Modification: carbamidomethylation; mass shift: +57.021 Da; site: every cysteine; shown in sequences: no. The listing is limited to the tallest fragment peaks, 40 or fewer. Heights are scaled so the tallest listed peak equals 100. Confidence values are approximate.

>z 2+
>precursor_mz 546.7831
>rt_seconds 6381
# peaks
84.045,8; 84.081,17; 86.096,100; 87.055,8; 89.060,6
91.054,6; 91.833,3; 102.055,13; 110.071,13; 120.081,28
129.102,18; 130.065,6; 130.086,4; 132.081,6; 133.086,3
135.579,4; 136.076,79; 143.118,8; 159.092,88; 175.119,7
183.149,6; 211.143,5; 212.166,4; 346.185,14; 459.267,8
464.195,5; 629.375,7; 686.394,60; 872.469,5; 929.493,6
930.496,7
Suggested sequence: YGWGGLLGNR [0.99]
Molecular formula: C50H73N15O13
Monoisotopic mass: 1091.5512 Da
Precursor error: +0.4 ppm
Backbone bonds with an ion: 7 of 9
Residues the ladder does not order: G5-L6, G8-N9
Fragment ions:
ion	m/z
imm. L/I	86.096
imm. N	87.055
imm. Y	136.076
imm. W	159.092
y1	175.119
y3	346.185
y4	459.267
b4	464.195
y6	629.375
y7	686.394
y8	872.469
y9	929.493
y9 13C	930.496

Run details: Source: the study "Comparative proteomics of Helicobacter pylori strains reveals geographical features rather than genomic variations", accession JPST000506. The sample: organism: Helicobacter pylori. Cleavage enzyme: trypsin.